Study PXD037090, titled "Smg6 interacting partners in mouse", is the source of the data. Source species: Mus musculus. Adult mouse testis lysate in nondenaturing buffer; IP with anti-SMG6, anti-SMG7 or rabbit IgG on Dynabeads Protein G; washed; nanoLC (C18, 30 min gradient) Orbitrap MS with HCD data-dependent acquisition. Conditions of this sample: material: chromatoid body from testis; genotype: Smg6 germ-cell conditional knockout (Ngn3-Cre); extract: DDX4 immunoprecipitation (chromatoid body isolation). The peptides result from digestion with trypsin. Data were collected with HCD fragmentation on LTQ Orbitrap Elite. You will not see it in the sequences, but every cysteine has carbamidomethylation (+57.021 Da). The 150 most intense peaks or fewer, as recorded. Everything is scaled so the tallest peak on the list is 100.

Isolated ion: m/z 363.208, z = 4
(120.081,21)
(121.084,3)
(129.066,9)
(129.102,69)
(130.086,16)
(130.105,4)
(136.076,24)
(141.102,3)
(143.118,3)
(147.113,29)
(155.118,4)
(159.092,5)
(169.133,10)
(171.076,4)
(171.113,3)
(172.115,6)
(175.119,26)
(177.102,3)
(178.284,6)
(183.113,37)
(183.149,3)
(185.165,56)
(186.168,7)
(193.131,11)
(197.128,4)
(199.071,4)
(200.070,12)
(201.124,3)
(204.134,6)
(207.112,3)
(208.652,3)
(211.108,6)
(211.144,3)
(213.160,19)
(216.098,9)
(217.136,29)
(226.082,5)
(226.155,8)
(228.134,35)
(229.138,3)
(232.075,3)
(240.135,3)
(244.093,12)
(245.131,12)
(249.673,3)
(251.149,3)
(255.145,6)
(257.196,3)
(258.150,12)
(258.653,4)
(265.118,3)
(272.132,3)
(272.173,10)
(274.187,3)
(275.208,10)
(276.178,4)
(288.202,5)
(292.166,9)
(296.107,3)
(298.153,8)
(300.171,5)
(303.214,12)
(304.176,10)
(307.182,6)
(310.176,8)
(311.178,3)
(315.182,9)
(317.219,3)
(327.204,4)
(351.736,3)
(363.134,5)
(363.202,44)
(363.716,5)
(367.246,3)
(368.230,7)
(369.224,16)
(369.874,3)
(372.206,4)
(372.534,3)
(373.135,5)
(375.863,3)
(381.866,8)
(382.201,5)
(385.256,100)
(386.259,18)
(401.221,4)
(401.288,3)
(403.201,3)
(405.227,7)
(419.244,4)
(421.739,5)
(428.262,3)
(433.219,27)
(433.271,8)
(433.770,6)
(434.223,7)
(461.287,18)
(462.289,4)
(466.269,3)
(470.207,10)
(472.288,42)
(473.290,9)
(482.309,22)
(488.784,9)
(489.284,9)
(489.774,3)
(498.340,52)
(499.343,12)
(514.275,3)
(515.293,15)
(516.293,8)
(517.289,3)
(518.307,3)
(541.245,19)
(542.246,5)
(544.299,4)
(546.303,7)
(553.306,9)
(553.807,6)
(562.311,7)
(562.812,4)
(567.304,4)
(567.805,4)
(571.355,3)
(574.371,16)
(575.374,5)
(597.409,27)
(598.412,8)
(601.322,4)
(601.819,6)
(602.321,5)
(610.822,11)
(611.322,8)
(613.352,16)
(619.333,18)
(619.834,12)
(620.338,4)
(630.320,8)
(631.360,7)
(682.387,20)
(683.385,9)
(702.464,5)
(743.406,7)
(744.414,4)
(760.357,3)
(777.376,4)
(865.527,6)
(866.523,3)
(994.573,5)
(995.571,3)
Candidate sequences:
1. VINEEYKIWKK [0.99]
Theoretical neutral mass: 1448.8028 Da
Intensity explained: 29%
Bond coverage: 9 of 10
Neutral mass: 1448.803 Da
Order taken from the database: V1-I2
Annotated peaks: 129.10 = y1-H2O; 130.09 = y1-NH3; 130.11 = y1-H2O 13C; 136.08 = imm. Y; 147.11 = y1; 159.09 = imm. W; 185.17 = a2; 186.17 = a2 13C; 213.16 = b2; 257.20 = y2-H2O; 275.21 = y2; 310.18 = b3-NH3; 311.18 = b3-NH3 13C; 327.20 = b3; 351.74 = y5++; 373.14 = internal NEE; 433.27 = y6++; 433.77 = y6++ 13C; 461.29 = y3; 462.29 = y3 13C; 488.78 = y7-H2O++; 489.28 = y7-H2O++ 13C; 553.31 = y8-H2O++; 553.81 = y8-H2O++ 13C; 562.31 = y8++; 562.81 = y8++ 13C; 574.37 = y4; 575.37 = y4 13C; 610.82 = y9-NH3++; 611.32 = y9-NH3++ 13C; 619.33 = y9++; 619.83 = y9++ 13C; 620.34 = y9++ 13C2; 702.46 = y5; 865.53 = y6; 866.52 = y6 13C; 994.57 = y7; 995.57 = y7 13C